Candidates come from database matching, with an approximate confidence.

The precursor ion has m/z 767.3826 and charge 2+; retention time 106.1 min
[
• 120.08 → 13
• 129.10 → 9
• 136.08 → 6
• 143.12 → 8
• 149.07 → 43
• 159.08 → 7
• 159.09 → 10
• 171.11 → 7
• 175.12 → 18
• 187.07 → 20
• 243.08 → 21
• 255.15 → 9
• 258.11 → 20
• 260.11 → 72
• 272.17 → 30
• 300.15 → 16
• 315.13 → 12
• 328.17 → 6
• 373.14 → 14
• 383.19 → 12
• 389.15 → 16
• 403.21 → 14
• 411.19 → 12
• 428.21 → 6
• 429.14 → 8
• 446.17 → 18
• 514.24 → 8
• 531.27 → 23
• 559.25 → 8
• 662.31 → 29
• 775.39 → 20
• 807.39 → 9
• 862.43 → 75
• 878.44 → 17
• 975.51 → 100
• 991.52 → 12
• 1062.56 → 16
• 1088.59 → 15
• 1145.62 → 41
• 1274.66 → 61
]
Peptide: MQEGILSLMQMPR [confident, 99%]
Formula: C64H112N18O19S3; Calculated monoisotopic mass: 1532.7513 Da; Error: -0.4 ppm; Matched intensity: 79%; Cleavages seen: 11 of 12; Species: Paracoccus denitrificans
Peak labels: 975.51 is y(8), 862.43 is y(7), 260.11 is b(2), 1274.66 is y(11), 1145.62 is y(10), 272.17 is y(2), 662.31 is y(5), 531.27 is y(4), 243.08 is b(2)-NH3, 187.07 is internal-EG, 258.11 is internal-QE, 775.39 is y(6), 446.17 is b(4), 175.12 is y(1), 389.15 is b(3), 300.15 is internal-EGI, 1088.59 is y(9), 403.21 is y(3), 315.13 is internal-QEG, 255.15 is y(2)-NH3, 559.25 is b(5), 143.12 is internal-GI-CO, 429.14 is b(4)-NH3, 514.24 is y(4)-NH3, 171.11 is internal-GI, 159.08 is internal-EG-CO, 428.21 is internal-QEGI

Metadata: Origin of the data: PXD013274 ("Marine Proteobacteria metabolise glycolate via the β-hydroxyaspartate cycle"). The sample was sourced from Paracoccus denitrificans PD1222. Experimental condition: strain: PD1222; material: cells; time: mid-exponential phase; extract: SDS lysate, tryptic peptides (SP3). Digestion: trypsin. Instrument: Q Exactive.